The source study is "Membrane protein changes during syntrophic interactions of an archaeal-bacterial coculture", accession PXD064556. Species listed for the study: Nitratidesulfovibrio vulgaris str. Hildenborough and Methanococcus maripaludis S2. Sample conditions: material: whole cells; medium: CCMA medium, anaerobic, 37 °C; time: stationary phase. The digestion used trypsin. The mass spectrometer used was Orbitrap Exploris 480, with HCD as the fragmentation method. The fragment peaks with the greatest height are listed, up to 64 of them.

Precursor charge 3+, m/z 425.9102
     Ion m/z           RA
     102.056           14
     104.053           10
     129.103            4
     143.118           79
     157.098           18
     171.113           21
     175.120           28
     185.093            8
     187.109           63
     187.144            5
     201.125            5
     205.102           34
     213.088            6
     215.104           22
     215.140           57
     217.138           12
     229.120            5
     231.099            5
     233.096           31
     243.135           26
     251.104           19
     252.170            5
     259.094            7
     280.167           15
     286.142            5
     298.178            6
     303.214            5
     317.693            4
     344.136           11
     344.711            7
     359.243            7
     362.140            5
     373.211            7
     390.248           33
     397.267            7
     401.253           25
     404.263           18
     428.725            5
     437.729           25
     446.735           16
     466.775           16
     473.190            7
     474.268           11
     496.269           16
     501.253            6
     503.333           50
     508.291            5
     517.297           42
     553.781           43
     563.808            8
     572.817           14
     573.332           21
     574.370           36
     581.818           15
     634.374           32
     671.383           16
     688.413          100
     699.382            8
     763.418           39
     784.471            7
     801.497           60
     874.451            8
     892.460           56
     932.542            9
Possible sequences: {"LETMINAISKR": "firm, 99%"}
Mods: none
Precursor error: +5.6 ppm
Intensity explained: 51%
Backbone bonds with an ion: 10 of 10
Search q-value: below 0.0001
Protein: ABC transporter ATP-binding protein (MMP1168, Q6LY25)
Protein positions: 95-105
Order taken from the database: none
Ions assigned: 688.413 is y6, 801.497 is y7, 215.140 is a2, 503.333 is y4, 517.297 is y9^2+, 574.370 is y5, 205.102 is internal TM-CO, 390.248 is y3, 233.096 is internal TM, 175.120 is y1, 243.135 is b2, 401.253 is y7^2+, 466.775 is y8^2+, 671.383 is y6-NH3, 581.818 is y10^2+, 572.817 is y10-H2O^2+, 102.056 is imm. E, 104.053 is imm. M, 932.542 is y8, 344.711 is y6^2+, 784.471 is y7-NH3, 213.088 is internal ET-H2O, 252.170 is y4^2+, 201.125 is internal IS, 231.099 is internal ET, 303.214 is y2, 362.140 is internal ETM, 508.291 is y9-H2O^2+
Another precursor seems to contribute: AVDVEEMVTKR/3 at m/z 426.23, with 171.113 is b2, 286.142 is b3, 404.263 is y3, 634.374 is y5, 763.418 is y6, 892.460 is y7